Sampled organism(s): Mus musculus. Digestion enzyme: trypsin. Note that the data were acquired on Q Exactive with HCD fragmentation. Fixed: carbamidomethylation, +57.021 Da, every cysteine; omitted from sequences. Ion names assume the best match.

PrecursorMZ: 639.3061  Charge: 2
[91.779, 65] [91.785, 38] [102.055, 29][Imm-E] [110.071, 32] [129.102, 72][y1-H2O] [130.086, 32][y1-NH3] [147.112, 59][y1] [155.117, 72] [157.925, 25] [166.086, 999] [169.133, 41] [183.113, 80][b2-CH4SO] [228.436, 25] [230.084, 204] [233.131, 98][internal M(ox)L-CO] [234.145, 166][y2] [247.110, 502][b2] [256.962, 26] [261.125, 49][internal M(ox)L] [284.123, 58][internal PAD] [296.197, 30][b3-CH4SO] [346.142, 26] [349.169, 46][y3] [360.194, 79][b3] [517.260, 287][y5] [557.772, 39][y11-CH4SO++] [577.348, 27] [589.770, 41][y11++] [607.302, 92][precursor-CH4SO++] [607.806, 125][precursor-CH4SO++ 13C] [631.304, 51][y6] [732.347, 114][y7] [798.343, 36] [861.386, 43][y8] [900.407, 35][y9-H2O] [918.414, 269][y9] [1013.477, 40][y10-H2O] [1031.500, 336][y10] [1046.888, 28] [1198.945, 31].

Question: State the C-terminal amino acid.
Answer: Residue: lysine (K).

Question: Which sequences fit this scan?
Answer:
- VM(ox)LGETNPADSK (confident, 99%)